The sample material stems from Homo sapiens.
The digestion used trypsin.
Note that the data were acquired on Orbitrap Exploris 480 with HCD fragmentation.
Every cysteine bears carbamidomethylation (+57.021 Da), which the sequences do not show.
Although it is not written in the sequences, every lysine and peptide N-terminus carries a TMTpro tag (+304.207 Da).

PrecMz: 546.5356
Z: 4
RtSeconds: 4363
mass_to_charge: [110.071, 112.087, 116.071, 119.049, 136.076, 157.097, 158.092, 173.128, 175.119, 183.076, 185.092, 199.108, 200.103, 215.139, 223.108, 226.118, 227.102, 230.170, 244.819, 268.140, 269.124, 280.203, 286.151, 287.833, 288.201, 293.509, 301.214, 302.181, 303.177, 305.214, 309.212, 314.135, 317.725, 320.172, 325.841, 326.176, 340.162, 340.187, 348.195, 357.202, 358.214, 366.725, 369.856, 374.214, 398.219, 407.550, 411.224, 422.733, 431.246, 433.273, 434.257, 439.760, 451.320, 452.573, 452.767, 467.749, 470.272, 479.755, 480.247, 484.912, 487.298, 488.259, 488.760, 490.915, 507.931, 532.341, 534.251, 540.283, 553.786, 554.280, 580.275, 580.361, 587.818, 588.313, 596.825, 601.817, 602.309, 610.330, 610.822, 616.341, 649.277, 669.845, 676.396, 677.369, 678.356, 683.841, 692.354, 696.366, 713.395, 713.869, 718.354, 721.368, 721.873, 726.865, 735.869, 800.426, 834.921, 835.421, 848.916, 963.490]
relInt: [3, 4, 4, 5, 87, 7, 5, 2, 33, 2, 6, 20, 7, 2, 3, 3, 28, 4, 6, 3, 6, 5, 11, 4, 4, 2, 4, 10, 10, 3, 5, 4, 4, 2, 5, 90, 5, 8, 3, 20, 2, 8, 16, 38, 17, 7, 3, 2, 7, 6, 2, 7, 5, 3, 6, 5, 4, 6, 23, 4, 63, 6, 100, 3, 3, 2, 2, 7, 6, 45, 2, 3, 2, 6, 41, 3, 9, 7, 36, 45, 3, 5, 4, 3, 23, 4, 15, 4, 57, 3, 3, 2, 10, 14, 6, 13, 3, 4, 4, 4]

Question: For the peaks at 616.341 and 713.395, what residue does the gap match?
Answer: Observed difference: 97.054. Matching residue: proline (P). Residue mass: 97.053.

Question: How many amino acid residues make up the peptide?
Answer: Length: 15 residues.

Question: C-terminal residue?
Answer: Arginine, R.

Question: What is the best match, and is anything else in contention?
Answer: RRDEDMLYSPELAQR (confidence 0.99)

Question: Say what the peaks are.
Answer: 175.119 y1 | 303.177 y2 | 374.214 y3 | 487.298 y4 | 616.341 y5 | 713.395 y6 | 357.202 y6++ | 800.426 y7 | 963.490 y8 | 309.212 b2++ | 366.725 b3++ | 244.819 b3+++ | 431.246 b4++ | 287.833 b4+++ | 488.760 b5++ | 326.176 b5+++ | 554.280 b6++ | 369.856 b6+++ | 610.822 b7++ | 407.550 b7+++ | 692.354 b8++ | 735.869 b9++ | 490.915 b9+++ | 848.916 b11++ | 158.092 y1-NH3 | 286.151 y2-NH3 | 470.272 y4-NH3 | 696.366 y6-NH3 | 348.195 y6-H2O++ | 358.214 b3-NH3++ | 422.733 b4-NH3++ | 479.755 b5-H2O++ | 480.247 b5-NH3++ | 601.817 b7-H2O++ | 602.309 b7-NH3++ | 683.841 b8-NH3++ | 726.865 b9-H2O++ | 157.097 SP-CO internal | 185.092 SP internal | 199.108 PE-CO internal | 200.103 AQ internal | 227.102 PE internal | 314.135 SPE internal | 340.187 PEL internal | 411.224 PELA internal | 112.087 Imm-R-NH3 | 136.076 Imm-Y | 305.214 whole tag